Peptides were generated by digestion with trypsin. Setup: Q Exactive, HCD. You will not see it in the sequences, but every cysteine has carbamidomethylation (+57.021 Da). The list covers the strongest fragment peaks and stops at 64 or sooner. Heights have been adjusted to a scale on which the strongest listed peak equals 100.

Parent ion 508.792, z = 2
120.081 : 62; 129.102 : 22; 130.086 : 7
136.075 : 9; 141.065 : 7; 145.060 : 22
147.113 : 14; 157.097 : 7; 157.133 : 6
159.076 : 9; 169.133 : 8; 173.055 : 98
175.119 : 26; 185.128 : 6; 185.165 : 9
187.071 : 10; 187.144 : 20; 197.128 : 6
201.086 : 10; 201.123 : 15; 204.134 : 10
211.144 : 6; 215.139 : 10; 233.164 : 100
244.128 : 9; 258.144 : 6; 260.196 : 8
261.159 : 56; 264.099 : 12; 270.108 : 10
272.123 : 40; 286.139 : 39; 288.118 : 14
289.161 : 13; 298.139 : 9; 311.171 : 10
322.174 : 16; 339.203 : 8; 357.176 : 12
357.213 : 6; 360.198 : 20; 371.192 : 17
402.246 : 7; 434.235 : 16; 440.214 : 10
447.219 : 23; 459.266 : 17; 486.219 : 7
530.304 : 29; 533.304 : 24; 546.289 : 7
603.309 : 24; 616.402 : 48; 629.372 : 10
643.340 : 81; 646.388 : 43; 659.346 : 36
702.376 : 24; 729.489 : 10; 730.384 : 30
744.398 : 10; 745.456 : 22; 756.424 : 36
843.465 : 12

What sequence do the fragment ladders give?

Converting the precursor at m/z 508.792 (2+) to neutral mass gives 1015.569 Da.

Reading the y ions from the C-terminus, with water plus a proton (19.018) as the start:
y1 175.119: +156.101 = R
y ion 434.235: +259.116 = tentatively C(+57.02) + V, or K + M, or M + Q, order unknown
y ion 533.304: +99.069 = V
y ion 646.388: +113.084 = L/I
y ion 745.456: +99.068 = V
Final y -> MH+: 271.12 = tentatively D + R, order unknown

The b ladder begins at 1.007 (a proton) and is read from the N-terminus:
b ion 173.055: +172.048 = tentatively D + G, order unknown
b ion 272.123: +99.068 = V
b ion 371.192: +99.069 = V

Reading, N- to C-terminus: [172.048 Da]VVLV[259.116 Da]R (unresolved stretches are given as masses). Any L could be I.

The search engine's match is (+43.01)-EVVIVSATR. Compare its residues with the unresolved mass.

(+43.01)-E weighs 172.048, for the gap of 172.048.
SAT weighs 259.117, for the gap of 259.116.
Whole peptide: calculated 1015.566 Da, measured 1015.569.

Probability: 0.90
Matched peaks:
173.055	b1
646.388	y6
272.123	b2
175.119	y1
533.304	y5
745.456	y7
145.060	a1
371.192	b3
434.235	y4
244.128	a2
258.144	int. VSA
Probable second peptide in the scan: FILPVNEGK/2 at m/z 508.79, with y1 147.113, y2 204.134, b2 261.159, y4 447.219, y5 546.289, y6 643.340, y7 756.424